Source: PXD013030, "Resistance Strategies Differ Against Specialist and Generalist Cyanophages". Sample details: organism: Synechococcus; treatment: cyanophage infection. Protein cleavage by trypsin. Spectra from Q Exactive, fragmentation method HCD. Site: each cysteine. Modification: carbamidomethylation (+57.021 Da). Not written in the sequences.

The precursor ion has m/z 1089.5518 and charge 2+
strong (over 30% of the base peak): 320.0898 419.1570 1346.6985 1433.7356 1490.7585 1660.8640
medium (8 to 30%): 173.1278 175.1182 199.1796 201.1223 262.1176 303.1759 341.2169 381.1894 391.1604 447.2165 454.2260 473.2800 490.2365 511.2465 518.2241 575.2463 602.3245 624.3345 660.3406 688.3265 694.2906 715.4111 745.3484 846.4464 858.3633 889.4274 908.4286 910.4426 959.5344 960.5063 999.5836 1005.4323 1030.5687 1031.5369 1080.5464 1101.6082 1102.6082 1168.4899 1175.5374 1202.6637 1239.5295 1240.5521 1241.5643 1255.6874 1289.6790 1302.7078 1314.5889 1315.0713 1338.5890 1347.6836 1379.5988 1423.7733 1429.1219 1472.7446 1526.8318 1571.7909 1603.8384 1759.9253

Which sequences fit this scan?
DGM[Oxidation]VVGLGSGSTAALMIEGLGAR - probable

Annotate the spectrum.
y1 175.1182; y3 303.1759; b3 320.0898; a4 391.1604; b4 419.1570; b5-CH4SO 454.2260; y5 473.2800; b6-CH4SO 511.2465; b5 518.2241; b6 575.2463; y6 602.3245; b7-CH4SO 624.3345; b7 688.3265; y7 715.4111; b8 745.3484; y8 846.4464; y9 959.5344; y10 1030.5687; p-H2O²⁺ 1080.5464; y11 1101.6082; y11 iso1 1102.6082; y12 1202.6637; y13 1289.6790; y14 1346.6985; y15 1433.7356; y16-H2O 1472.7446; y16 1490.7585; y17 1603.8384; y18 1660.8640; y19 1759.9253

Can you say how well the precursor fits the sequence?
With a calculated m/z of 1089.5483, the error comes to +3.2 ppm.

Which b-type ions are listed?
b3, b4, b5, b6, b7 and b8.

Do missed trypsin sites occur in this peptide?
None were missed.

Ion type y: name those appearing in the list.
y1, y3, y5, y6, y7, y8, y9, y10, y11, y12, y13, y14, y15, y16, y17, y18 and y19.